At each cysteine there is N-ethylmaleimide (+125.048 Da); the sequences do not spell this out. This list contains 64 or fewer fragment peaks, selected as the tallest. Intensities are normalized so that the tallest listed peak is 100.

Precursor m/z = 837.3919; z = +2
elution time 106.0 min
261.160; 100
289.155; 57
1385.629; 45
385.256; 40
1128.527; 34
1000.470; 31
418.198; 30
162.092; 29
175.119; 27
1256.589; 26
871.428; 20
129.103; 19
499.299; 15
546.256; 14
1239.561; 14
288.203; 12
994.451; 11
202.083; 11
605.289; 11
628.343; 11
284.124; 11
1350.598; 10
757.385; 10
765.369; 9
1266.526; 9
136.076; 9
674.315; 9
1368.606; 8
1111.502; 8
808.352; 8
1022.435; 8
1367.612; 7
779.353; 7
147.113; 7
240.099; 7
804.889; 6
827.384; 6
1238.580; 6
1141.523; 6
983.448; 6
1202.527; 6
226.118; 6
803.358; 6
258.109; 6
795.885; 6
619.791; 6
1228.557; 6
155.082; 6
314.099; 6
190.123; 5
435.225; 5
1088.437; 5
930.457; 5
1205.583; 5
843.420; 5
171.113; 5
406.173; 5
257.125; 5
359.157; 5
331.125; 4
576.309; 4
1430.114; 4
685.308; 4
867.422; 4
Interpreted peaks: y1 175.12; y2 288.20; y3 385.26; y4 499.30; y5 628.34; y6 757.39; y7 871.43; y8 1000.47; y9 1128.53; y10 1256.59; y11 1385.63; b2 289.16; b3 418.20; b4 546.26; b5 674.32; b6 803.36; y8-NH3 983.45; y9-NH3 1111.50; y10-H2O 1238.58; y10-NH3 1239.56; y10-H2O++ 619.79; y11-H2O 1367.61; y11-NH3 1368.61; a2 261.16; internal-EQ-H2O 240.10; internal-QQ 257.13; internal-EQ 258.11; Imm-Y 136.08
Possible identities: {"[+26.0157]-VYEQQENEENPLR": "more likely than not, 75%"}
Neutral mass: 1672.769 Da

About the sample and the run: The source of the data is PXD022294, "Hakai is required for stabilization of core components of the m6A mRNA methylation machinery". organism=Drosophila melanogaster. Experimental condition: strain: S2R+; material: cells; genotype: control knockdown (lacZ dsRNA). The peptides result from digestion with trypsin. Instrument used: Q Exactive Plus. Fragmentation used: HCD.